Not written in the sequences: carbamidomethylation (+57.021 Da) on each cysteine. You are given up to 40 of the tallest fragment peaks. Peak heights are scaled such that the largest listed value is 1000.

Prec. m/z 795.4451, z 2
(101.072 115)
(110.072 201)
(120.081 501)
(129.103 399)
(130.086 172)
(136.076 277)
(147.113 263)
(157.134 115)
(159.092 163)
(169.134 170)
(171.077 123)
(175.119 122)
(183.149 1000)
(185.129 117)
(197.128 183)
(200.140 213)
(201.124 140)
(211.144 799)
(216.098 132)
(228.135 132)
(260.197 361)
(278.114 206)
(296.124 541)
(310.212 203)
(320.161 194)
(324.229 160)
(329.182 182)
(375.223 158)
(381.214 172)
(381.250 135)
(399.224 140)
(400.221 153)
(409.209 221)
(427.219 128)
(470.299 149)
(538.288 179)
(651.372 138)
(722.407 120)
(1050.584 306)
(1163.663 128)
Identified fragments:
y1: 147.113
y2: 260.197
y3: 375.223
y4: 538.288
y5: 651.372
y6: 722.407
y9: 1050.584
y10: 1163.663
b4: 427.219
y1-H2O: 129.103
y1-NH3: 130.086
b3-H2O: 296.124
b4-H2O: 409.209
a4: 399.224
int(PLI): 324.229
int(ISQ): 329.182
int(SQLA): 400.221
imm. Q: 101.072
imm. Y: 136.076
Potential peptides: {"ESPLISQLALYDIK": "secure, 99%"}
Molecular formula: C73H120N16O23 | Calculated mass: 1588.8712 Da | Error: +2.8 ppm | Intensity explained: 44% | Bond coverage: 8 of 13

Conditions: Sampled organism(s): Macrostomum lignano. The study identifies the proteins behind temporary adhesion in the flatworm Macrostomum lignano. Adhesive footprints from intact and tail-amputated worms, deglycosylated tail tissue, and lectin PNA pull-downs with blocked-lectin controls were analysed by LC-MS/MS after digestion with different proteases. Cleavage enzyme: trypsin. Fragmentation by HCD; spectra measured on Q Exactive.